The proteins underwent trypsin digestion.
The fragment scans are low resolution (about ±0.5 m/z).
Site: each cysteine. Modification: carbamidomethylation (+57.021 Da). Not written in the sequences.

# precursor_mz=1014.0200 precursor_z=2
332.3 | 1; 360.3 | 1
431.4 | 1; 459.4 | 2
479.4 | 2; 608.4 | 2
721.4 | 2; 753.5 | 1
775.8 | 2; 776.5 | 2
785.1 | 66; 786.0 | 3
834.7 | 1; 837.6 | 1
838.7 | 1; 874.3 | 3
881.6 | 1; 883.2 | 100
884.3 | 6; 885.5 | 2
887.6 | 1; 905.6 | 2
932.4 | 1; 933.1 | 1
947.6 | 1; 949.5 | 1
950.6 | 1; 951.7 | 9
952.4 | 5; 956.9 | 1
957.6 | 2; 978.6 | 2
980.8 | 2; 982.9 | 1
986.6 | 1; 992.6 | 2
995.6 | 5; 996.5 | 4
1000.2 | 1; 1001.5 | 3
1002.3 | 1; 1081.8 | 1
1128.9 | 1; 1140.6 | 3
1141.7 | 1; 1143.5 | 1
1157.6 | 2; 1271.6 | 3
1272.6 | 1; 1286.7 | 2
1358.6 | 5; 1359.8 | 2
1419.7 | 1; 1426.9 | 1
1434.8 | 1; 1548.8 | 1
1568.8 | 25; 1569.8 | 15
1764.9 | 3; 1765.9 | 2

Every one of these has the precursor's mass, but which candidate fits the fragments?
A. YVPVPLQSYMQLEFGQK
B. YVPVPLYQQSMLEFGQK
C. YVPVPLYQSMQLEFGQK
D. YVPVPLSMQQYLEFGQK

Best fit: D
Number of matched b and y ions: 18 for A, 15 for B, 16 for C and 20 for D.

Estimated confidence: secure
Peak labels: y15++ 883.2, y13++ 785.1, y13 1568.8, y13 M+1 1569.8, y8-NH3 995.6, y11 1358.6, y9 1140.6, y10 1271.6, y15 1764.9, y4 479.4, y5 608.4, b4 459.4, y11 M+1 1359.8, y13-H2O++ 775.8, y6 721.4, y15 M+1 1765.9, y9 M+1 1141.7, b12 1419.7, b13 1548.8, y10 M+1 1272.6